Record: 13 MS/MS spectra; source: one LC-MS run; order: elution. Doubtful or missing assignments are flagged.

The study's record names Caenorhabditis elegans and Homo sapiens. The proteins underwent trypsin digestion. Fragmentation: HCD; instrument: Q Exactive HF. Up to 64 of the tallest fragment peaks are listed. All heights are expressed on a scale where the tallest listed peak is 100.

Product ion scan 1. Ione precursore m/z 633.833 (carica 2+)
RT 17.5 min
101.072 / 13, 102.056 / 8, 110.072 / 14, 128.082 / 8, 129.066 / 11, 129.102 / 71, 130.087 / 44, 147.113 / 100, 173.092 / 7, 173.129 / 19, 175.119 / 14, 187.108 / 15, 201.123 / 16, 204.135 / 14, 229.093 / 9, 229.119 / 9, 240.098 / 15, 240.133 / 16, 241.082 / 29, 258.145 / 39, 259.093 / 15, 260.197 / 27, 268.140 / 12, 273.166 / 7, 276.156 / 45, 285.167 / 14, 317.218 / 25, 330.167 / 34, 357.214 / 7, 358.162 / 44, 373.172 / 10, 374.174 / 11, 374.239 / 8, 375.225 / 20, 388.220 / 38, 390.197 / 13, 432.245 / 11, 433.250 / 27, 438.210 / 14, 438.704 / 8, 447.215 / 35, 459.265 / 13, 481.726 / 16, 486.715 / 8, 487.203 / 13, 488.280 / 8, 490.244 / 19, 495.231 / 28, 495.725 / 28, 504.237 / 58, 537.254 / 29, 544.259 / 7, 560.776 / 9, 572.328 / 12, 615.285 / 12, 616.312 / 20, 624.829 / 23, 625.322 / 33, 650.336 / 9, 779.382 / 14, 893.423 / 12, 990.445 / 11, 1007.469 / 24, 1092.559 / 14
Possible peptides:
- QRHDLENNLK [confident, 99%]
Cleavages seen: 7 of 9
Species: Caenorhabditis elegans
Ion assignments:
147.113,y1
260.197,y2
374.239,y3
488.280,y4
285.167,b2
537.254,b4
650.336,b5
779.382,b6
390.197,b6++
893.423,b7
447.215,b7++
1007.469,b8
504.237,b8++
560.776,b9++
129.102,y1-H2O
130.087,y1-NH3
357.214,y3-NH3
268.140,b2-NH3
438.210,b7-H2O++
438.704,b7-NH3++
990.445,b8-NH3
495.231,b8-H2O++
495.725,b8-NH3++
101.072,a1
624.829,precursor-H2O++
625.322,precursor-NH3++
201.123,DL-CO internal
229.093,NN internal
229.119,DL internal
358.162,DLE internal
102.056,imm. E
110.072,imm. H

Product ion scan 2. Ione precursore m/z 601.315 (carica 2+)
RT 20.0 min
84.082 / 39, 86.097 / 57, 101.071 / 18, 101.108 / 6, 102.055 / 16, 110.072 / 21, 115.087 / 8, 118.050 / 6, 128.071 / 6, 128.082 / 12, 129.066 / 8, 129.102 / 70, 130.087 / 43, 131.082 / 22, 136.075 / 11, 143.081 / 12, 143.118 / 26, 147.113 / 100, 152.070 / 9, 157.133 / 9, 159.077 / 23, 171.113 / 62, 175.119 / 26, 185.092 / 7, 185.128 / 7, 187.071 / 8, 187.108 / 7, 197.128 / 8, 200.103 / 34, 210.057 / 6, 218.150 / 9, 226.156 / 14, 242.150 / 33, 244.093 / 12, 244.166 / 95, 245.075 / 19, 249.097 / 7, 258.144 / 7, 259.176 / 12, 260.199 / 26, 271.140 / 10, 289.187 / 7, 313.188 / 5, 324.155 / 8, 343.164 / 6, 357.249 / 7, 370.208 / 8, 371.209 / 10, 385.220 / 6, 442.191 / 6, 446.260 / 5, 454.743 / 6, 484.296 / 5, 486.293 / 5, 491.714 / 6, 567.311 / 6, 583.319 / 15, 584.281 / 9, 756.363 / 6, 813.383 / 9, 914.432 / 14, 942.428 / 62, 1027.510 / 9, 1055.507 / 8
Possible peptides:
- GAVDRQEGEIK [confident, 99%]
Cleavages seen: 6 of 10
Species: Caenorhabditis elegans
Ion assignments:
147.113,y1
260.199,y2
446.260,y4
129.066,b2
343.164,b4
756.363,b7
813.383,b8
942.428,b9
1055.507,b10
129.102,y1-H2O
130.087,y1-NH3
101.071,a2
914.432,a9
1027.510,a10
84.082,imm. K-NH3
86.097,imm. L/I
101.108,imm. K
102.055,imm. E

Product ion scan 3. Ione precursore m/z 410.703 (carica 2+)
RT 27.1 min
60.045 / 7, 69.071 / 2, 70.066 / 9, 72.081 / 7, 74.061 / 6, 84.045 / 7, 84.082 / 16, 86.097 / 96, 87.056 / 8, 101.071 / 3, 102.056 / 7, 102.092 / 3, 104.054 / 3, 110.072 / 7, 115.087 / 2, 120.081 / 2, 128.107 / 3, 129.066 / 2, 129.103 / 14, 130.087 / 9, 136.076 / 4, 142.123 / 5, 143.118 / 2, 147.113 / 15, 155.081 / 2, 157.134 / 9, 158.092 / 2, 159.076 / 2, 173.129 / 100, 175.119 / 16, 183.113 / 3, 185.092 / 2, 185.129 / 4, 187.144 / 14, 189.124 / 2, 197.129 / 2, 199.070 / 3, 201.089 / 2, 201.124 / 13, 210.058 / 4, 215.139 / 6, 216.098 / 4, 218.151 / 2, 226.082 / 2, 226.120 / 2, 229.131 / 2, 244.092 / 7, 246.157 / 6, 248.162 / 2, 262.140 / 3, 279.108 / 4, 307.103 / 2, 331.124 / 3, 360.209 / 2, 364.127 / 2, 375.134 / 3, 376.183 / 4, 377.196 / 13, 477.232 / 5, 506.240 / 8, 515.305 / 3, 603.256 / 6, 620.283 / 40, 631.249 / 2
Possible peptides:
- SLNEMAR [fairly confident, 90%]
Cleavages seen: 5 of 6
Species: Caenorhabditis elegans
Ion assignments:
175.119,y1
246.157,y2
377.196,y3
506.240,y4
620.283,y5
201.124,b2
158.092,y1-NH3
229.131,y2-NH3
603.256,y5-NH3
183.113,b2-H2O
60.045,a1
173.129,a2
216.098,NE-CO internal
226.082,NE-H2O internal
244.092,NE internal
375.134,NEM internal
84.045,imm. E-H2O
86.097,imm. L/I
87.056,imm. N
102.056,imm. E
104.054,imm. M

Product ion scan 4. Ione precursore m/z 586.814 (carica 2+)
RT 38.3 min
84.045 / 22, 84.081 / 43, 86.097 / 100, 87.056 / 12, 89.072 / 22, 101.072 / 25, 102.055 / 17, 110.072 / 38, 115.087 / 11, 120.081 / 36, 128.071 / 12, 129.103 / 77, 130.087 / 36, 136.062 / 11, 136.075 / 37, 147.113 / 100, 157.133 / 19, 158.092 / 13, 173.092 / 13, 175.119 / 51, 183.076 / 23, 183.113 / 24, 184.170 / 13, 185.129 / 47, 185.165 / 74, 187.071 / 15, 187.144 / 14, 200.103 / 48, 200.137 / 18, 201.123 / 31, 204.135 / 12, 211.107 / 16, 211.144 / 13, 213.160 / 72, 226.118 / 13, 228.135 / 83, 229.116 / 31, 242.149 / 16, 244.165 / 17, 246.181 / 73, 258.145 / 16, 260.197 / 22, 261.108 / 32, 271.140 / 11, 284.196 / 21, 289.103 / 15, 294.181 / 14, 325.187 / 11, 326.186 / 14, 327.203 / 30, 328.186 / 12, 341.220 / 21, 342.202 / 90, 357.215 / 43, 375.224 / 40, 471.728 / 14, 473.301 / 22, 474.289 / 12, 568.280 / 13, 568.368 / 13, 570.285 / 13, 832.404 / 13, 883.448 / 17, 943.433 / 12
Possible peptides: not identified

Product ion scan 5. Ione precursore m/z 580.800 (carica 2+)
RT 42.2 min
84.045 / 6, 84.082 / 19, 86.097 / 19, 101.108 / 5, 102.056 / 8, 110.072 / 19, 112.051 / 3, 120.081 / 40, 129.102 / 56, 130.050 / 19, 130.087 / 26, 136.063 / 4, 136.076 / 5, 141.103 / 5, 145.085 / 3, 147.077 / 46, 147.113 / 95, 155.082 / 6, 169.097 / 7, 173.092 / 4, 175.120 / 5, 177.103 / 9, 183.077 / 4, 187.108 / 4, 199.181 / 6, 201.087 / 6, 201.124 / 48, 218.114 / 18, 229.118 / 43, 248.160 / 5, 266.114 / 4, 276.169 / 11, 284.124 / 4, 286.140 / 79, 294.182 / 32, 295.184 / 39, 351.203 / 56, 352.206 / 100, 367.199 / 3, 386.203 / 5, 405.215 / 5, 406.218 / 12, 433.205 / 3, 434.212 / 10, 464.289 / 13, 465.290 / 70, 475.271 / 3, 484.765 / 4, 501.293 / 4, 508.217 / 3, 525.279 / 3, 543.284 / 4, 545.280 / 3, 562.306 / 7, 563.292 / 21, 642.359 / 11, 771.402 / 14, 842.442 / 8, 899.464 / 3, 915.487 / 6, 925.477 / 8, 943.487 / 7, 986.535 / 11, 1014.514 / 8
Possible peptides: no confident match

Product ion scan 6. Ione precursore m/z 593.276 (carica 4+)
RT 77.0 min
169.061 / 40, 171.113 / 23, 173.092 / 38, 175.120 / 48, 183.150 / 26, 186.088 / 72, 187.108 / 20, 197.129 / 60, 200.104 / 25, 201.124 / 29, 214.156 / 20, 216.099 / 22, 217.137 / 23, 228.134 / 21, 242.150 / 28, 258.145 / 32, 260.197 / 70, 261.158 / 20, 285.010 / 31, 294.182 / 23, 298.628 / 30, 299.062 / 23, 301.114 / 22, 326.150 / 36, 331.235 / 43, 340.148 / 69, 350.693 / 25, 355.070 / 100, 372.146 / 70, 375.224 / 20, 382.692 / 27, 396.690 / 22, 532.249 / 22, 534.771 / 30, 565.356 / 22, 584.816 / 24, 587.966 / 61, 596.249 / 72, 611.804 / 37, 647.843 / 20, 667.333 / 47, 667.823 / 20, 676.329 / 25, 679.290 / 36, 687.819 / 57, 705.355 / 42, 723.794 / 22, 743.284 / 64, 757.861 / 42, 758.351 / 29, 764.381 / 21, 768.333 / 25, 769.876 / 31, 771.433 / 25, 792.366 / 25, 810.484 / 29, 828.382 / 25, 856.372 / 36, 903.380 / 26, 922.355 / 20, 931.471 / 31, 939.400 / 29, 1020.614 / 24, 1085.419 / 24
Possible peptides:
- YRM[Oxidation]EM[Oxidation]LYEGPHDDEAAVAIK [fairly confident, 90%]
Cleavages seen: 9 of 19
Species: Caenorhabditis elegans
Ion assignments:
260.197,y2
331.235,y3
931.471,y9
534.771,y10++
611.804,y12++
676.329,y13++
757.861,y14++
596.249,b4
298.628,b4++
743.284,b5
372.146,b5++
856.372,b6
667.823,y13-NH3++
532.249,b4-CH4SO
679.290,b5-CH4SO
792.366,b6-CH4SO
242.150,AAV internal

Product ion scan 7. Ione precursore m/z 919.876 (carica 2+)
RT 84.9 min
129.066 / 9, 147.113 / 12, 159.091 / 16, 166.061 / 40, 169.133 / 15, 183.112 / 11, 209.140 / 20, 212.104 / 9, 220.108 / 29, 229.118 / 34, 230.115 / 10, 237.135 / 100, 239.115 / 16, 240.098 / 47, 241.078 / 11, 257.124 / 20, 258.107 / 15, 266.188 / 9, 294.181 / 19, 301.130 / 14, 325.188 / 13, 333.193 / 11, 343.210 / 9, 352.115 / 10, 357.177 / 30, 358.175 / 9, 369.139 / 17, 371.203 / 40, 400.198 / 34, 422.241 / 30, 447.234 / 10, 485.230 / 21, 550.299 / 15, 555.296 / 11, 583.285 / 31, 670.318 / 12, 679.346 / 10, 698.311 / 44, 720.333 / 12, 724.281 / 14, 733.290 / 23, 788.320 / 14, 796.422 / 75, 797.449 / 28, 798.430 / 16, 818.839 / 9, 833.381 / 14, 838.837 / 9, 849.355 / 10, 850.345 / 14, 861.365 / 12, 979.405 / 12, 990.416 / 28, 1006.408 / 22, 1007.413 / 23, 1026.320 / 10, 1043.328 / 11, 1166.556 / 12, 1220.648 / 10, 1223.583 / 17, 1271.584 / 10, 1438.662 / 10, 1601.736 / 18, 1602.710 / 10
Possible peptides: none found

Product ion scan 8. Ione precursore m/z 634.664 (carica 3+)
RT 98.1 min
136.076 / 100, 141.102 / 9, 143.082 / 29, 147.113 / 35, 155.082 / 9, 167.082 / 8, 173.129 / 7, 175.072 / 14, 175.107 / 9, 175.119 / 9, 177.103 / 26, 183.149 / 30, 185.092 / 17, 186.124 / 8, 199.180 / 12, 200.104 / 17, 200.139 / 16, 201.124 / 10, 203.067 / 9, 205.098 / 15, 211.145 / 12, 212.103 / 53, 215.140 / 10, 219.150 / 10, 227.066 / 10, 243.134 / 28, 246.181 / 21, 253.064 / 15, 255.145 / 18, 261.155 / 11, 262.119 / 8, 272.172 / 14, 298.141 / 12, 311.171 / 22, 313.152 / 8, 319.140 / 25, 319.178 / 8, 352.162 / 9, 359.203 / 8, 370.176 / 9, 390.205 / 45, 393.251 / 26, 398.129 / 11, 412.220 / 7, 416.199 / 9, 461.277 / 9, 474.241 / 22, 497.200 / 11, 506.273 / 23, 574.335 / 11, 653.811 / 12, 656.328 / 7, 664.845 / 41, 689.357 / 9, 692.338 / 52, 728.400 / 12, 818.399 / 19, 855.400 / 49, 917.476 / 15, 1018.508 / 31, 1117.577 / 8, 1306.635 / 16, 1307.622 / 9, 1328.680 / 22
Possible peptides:
- AAGFNLPNVTVEDQGKNK [confident, 99%]
Cleavages seen: 11 of 17
Species: Caenorhabditis elegans
Ion assignments:
147.113,y1
261.155,y2
574.335,y5
689.357,y6
818.399,y7
917.476,y8
1018.508,y9
1117.577,y10
1328.680,y12
664.845,y12++
143.082,b2
200.104,b3
656.328,y12-NH3++
311.171,PNV internal
319.140,GFN internal
412.220,PNVT internal

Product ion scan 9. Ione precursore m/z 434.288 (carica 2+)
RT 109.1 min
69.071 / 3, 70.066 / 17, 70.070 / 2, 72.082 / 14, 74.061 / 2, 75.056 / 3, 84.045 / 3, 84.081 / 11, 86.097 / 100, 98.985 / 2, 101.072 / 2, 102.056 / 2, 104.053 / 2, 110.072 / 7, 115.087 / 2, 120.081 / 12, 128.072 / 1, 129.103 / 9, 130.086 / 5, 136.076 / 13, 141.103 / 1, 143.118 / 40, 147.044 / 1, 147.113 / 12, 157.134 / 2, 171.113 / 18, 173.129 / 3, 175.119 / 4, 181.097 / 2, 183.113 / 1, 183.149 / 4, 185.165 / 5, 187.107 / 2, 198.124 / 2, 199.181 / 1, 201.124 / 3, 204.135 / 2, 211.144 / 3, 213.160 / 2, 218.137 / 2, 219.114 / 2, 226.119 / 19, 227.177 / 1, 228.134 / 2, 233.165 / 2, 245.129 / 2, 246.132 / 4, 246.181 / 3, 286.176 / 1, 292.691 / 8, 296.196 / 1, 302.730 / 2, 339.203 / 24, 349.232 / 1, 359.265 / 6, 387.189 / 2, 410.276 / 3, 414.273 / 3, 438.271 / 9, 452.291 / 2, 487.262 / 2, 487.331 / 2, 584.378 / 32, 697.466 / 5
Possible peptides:
- GIIPQLVK [fairly confident, 85%]
- none of these [doubtful, 15%]
Cleavages seen: 5 of 7
Species: Caenorhabditis elegans
Ion assignments:
147.113,y1
246.181,y2
359.265,y3
584.378,y5
292.691,y5++
697.466,y6
349.232,y6++
171.113,b2
129.103,y1-H2O
130.086,y1-NH3
143.118,a2
183.149,IP-CO internal
185.165,LV-CO internal
198.124,PQ-CO internal
199.181,II-CO internal
211.144,IP internal
213.160,LV internal
226.119,PQ internal
227.177,II internal
339.203,IPQ internal
438.271,PQLV internal
70.066,imm. P
72.082,imm. V
84.045,imm. Q-NH3
84.081,imm. K-NH3
86.097,imm. L/I
101.072,imm. Q

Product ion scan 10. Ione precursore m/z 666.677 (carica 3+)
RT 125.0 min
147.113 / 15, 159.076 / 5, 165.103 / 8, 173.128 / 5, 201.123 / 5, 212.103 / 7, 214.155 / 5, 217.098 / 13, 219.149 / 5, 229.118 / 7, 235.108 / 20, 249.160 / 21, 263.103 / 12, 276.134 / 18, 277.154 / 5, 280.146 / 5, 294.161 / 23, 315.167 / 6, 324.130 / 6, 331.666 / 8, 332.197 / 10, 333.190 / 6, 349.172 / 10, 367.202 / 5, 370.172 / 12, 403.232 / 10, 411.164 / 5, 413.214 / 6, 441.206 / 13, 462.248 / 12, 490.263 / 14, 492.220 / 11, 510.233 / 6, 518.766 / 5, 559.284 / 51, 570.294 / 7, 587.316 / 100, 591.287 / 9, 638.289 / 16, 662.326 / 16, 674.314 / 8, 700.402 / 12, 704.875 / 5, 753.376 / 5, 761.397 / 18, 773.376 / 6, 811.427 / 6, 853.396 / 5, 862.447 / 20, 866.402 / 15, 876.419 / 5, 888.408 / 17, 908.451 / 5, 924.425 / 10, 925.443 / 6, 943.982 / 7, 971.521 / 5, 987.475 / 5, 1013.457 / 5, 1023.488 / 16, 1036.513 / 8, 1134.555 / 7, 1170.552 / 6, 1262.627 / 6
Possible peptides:
- FDPNLHEAVFQIPSANAK [confident, 99%]
Cleavages seen: 11 of 17
Species: Caenorhabditis elegans
Ion assignments:
147.113,y1
332.197,y3
403.232,y4
490.263,y5
587.316,y6
294.161,y6++
700.402,y7
263.103,b2
853.396,b7
924.425,b8
1023.488,b9
1170.552,b10
201.123,y2-NH3
315.167,y3-NH3
570.294,y6-NH3
811.427,y8-NH3
235.108,a2
370.172,PSAN internal
462.248,PNLH internal
591.287,PNLHE internal
662.326,PNLHEA internal

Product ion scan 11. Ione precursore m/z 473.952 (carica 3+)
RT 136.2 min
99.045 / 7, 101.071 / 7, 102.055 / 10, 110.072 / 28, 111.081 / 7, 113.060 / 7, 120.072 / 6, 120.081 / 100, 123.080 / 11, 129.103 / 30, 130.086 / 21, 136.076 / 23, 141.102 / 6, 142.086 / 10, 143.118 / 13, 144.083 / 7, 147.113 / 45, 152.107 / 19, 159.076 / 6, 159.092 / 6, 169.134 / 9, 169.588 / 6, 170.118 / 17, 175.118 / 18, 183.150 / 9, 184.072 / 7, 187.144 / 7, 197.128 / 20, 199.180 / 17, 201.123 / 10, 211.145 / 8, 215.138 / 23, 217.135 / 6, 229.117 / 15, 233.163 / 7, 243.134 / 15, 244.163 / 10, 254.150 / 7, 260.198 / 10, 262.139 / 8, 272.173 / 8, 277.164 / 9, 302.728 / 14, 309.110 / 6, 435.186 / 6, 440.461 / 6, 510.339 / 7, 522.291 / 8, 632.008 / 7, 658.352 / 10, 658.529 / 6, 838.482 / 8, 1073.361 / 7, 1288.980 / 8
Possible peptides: unassigned

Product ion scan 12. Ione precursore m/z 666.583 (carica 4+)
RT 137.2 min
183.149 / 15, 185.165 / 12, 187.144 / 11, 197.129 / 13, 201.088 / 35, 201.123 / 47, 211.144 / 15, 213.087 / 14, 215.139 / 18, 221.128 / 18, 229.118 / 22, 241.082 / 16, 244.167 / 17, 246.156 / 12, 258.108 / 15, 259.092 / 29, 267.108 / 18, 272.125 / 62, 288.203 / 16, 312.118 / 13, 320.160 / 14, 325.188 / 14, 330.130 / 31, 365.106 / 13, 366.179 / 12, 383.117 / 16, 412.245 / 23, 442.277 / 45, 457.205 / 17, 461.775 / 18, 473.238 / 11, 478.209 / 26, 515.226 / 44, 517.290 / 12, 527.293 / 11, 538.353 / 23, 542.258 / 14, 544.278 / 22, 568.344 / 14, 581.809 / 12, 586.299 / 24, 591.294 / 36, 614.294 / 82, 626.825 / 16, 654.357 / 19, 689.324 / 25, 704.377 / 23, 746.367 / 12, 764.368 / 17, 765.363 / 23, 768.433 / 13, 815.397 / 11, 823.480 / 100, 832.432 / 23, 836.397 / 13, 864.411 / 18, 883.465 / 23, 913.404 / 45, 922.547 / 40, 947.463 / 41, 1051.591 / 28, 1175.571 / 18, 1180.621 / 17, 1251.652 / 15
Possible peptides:
- TFEHVPSDIGAEEAEEVGVEHLLR [fairly confident, 90%]
Cleavages seen: 9 of 23
Species: Caenorhabditis elegans
Ion assignments:
288.203,y2
823.480,y7
412.245,y7++
922.547,y8
461.775,y8++
1051.591,y9
1180.621,y10
515.226,b4
614.294,b5
913.404,b8
457.205,b8++
542.258,b10++
517.290,y9-H2O++
581.809,y10-H2O++
221.128,a2
586.299,a5
258.108,GAE internal
312.118,AEE-H2O internal
330.130,AEE internal
366.179,EHV internal

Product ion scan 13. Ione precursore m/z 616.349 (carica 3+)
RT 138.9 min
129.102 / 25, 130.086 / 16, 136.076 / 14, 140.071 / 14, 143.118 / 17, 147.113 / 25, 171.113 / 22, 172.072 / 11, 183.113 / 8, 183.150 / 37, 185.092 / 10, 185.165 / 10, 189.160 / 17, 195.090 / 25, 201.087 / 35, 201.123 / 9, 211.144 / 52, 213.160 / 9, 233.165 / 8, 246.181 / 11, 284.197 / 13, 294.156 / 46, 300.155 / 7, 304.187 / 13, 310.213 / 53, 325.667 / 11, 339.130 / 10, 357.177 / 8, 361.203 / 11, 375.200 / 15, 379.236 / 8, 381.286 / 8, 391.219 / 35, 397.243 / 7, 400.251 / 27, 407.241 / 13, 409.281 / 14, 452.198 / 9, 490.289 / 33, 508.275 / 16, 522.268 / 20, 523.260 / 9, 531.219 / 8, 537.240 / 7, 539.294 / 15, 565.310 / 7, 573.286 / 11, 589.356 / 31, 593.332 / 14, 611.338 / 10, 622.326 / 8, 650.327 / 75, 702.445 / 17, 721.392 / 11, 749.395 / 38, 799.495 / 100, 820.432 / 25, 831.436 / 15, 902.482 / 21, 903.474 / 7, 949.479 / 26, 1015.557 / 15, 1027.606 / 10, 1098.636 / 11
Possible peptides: no confident match